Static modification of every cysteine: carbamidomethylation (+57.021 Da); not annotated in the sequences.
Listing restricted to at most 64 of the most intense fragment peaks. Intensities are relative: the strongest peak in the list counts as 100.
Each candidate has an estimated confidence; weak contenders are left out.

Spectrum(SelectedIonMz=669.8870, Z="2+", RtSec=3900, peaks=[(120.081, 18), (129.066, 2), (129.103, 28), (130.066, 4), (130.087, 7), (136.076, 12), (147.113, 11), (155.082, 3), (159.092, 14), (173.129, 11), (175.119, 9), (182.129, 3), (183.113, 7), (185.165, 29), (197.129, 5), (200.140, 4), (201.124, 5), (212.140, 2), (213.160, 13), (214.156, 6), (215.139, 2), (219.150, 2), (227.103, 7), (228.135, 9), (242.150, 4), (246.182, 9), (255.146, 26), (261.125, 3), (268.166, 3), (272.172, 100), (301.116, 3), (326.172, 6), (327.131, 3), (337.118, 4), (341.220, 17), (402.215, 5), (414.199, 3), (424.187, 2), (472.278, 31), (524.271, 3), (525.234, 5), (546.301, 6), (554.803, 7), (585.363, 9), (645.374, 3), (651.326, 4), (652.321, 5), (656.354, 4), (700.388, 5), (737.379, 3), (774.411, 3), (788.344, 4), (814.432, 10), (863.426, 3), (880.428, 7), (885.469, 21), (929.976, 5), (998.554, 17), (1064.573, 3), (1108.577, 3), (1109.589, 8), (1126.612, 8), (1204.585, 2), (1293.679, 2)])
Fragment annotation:
147.113	y(1)
246.182	y(2)
472.278	y(4)
585.363	y(5)
700.388	y(6)
814.432	y(7)
885.469	y(8)
998.554	y(9)
1126.612	y(10)
213.160	b(2)
341.220	b(3)
129.103	y(1)-H2O
130.087	y(1)-NH3
1109.589	y(10)-NH3
554.803	y(10)-H2O++
737.379	b(7)-NH3
185.165	a(2)
301.116	int AND
326.172	int DLP
414.199	int LAND
Peptide: IVQLANDLPEVK
Match confidence: 99%
Modified residues: none | Calculated mass: 1337.7555 Da | Error: +3.0 ppm | Bonds covered: 9 of 11 | Protein's organism: Fervidobacterium pennivorans | Neutral mass: 1337.759 Da
Looks chimeric with: AHAYDMVINGYEVGGGSIR/3 at m/z 670.32, with y(1) 175.119, y(6) 546.301, y(7) 645.374, y(8) 774.411, b(7) 788.344

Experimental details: This sample is of Fervidobacterium pennivorans DSM 9078 origin. Sample conditions: strain: DSM 9078; genome: CP003260. The protein sample was treated with trypsin for digestion. Spectra from Orbitrap Exploris 480.